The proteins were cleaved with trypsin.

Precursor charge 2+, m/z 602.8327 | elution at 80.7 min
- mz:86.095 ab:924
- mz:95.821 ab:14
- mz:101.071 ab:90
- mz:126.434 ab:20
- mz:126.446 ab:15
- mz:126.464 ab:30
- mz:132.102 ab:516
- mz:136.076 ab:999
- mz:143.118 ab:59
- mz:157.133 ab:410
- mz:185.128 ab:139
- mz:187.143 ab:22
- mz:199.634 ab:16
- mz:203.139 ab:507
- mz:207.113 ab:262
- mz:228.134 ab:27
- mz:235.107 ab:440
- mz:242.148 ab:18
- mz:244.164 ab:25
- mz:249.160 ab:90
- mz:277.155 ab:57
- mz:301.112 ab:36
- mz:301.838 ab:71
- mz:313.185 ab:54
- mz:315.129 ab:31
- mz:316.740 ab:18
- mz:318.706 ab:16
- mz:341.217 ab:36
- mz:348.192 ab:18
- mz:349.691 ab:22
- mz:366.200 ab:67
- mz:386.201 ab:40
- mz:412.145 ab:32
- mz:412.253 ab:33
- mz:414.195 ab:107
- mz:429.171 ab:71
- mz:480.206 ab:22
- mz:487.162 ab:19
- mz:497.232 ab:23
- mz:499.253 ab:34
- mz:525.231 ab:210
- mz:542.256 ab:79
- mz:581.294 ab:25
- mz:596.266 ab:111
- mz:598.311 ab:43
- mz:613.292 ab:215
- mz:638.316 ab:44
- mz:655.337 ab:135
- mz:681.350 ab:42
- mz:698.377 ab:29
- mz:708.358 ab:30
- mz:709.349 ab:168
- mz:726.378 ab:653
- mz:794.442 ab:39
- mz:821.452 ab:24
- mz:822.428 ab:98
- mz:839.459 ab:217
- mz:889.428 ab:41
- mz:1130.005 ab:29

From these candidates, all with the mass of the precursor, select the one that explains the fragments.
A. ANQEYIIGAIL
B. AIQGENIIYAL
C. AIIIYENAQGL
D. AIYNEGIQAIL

Option B: AIQGENIIYAL. b and y ions matched to peaks: 2 for A, 9 for B, 2 for C and 4 for D.

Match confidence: very strong
Identified fragments:
136.076 → Imm-Y
86.095 → Imm-L/I
726.378 → b7
132.102 → y1
203.139 → y2
235.107 → int. YA
157.133 → a2
207.113 → int. YA-CO
839.459 → b8
613.292 → b6
709.349 → b7-NH3
185.128 → b2
596.266 → b6-NH3
414.195 → int. GENI
822.428 → b8-NH3
101.071 → Imm-Q
249.160 → int. IY-CO
429.171 → int. QGEN
366.200 → y3
277.155 → int. IY
313.185 → b3
301.112 → int. GEN
341.217 → int. NII
499.253 → b5
315.129 → int. QGE
708.358 → b7-H2O
698.377 → a7
228.134 → int. NI
821.452 → b8-H2O
242.148 → int. IQ
348.192 → y3-H2O